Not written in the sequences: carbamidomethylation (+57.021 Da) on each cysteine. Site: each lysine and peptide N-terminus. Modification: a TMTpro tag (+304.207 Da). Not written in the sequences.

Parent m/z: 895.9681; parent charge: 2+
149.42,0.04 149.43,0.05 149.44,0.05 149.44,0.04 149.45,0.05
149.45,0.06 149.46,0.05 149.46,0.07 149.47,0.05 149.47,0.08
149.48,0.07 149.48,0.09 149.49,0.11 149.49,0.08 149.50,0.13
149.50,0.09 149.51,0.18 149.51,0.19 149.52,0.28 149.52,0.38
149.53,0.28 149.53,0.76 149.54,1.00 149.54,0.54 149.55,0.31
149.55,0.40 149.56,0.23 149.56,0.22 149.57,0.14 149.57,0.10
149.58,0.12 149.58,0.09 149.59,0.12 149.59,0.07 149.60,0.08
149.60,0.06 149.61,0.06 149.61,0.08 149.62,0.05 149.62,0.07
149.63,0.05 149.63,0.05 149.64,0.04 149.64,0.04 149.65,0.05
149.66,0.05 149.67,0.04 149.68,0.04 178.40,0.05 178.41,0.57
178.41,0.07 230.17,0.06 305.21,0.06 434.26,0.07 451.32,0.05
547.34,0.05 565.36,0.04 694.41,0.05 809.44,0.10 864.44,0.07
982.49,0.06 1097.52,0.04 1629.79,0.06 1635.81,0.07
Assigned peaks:
mz,ion
451.32,y1 +K
565.36,y2 +N
982.49,y5 +QCE
434.26,b1 +E
547.34,b2 +L
694.41,b3 +F
809.44,b4 +D
1097.52,b6 +QC
305.21,cleaved tag
Sequences that fit:
1) ELFDQCENK (fairly high, 90%)
Modifications: only the fixed ones | Chemical formula: C65[13C]14H125N15[15N]4O25S | Explained intensity: 6% | Bonds covered: 7 of 8 | Protein match: ADP-ribosylation factor-binding protein GGA3 (GGA3, Q9NZ52) | Location: 250-258 | Protein's organism: Homo sapiens | Observed mass: 1789.922 Da

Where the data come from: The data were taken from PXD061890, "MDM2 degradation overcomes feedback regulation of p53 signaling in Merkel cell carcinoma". The analysed material came from Homo sapiens. The enzyme used for digestion was trypsin. The instrument in this experiment was Orbitrap Fusion Lumos; ions were fragmented by HCD.